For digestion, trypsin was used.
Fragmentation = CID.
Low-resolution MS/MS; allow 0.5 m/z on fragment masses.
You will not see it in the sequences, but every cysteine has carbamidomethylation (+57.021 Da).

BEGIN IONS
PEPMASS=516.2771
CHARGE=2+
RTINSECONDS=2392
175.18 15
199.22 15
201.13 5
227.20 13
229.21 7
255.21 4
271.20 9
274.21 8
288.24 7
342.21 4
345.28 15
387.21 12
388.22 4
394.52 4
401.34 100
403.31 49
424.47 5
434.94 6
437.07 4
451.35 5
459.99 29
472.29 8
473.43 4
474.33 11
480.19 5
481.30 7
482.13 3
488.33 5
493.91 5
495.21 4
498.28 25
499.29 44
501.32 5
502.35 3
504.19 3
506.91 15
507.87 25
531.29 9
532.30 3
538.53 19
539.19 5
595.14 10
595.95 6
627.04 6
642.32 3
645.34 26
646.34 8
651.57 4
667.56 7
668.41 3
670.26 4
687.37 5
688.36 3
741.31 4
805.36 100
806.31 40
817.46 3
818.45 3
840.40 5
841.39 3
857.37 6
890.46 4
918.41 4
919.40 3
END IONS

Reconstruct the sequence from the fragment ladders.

The 2+ precursor ion, m/z 516.2771, has neutral mass 1030.540 Da.

From the C-terminus, the y series, with water plus one proton (19.018) as its origin:
y1 175.18: +156.16 = R
y2 274.21: +99.03 = V
y3 345.28: +71.07 = A
y4 531.29: +186.01 = W
y5 645.34: +114.05 = N
y6 805.36: +160.02 = C(+57.02)
y7 918.41: +113.05 = L/I
Going from the last y ion to the whole peptide (MH+): 113.14 = L/I

Beginning at a proton (1.007), read the b ions from the N-terminus:
b2 227.20: +226.19 = possibly E + P, or L/I + L/I
b3 387.21: +160.01 = C(+57.02)
b4 501.32: +114.11 = N
b5 687.37: +186.05 = W
b7 857.37: +170.00 = possibly A + V, or G + L/I
Beyond the last b ion, up to the whole peptide (MH+, less water): 156.17 = R

The match is the peptide LLCNWAVR. Its calculated mass is 1030.538 Da. Telling L from I takes more than these masses.

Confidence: 99%
Fragment matches: y6 (805.36), y6++ (403.31), y6 iso1 (806.31), y7++ (459.99), y5 (645.34), a2 (199.22), y1 (175.18), y3 (345.28), b2 (227.20), b3 (387.21), y4 (531.29), y2 (274.21), y5 iso1 (646.34), b7 (857.37), b5 (687.37), b7-NH3 (840.40), b4 (501.32), b5-NH3 (670.26), b6-NH3 (741.31), y7 (918.41), b3 iso1 (388.22), y4 iso1 (532.30), y7 iso1 (919.40), b5 iso1 (688.36), b7-NH3 iso1 (841.39)